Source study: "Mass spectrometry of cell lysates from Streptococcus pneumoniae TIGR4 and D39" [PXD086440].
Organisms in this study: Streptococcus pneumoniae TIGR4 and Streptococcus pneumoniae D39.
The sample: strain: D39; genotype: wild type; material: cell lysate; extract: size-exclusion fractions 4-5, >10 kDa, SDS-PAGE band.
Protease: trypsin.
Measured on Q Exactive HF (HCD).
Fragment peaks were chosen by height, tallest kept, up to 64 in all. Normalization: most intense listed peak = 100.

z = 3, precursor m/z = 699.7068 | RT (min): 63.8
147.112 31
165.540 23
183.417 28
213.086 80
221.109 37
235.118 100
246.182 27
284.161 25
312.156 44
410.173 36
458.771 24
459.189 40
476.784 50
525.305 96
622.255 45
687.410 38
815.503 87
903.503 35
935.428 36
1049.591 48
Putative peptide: IPDVM(ox)YVVDPHKEQIAVK, probability 90%
Mods: oxidation on M5; Monoisotopic mass: 2096.0976 Da; Bonds covered: 6 of 17; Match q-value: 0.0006; Protein match: Small ribosomal subunit protein uS2 (rpsB, Q04HW3); Location: 157-174; Order not shown by the fragments: I1-D9, E13-A16
Peak assignments: internal PH 235.12 | y(9)++ 525.31 | y(7) 815.50 | internal PD 213.09 | y(8)++ 476.78 | y(9) 1049.59 | internal PDVM(ox)Y 622.26 | internal PDV 312.16 | internal PDVM(ox) 459.19 | y(6) 687.41 | internal VM(ox)Y 410.17 | y(1) 147.11 | y(2) 246.18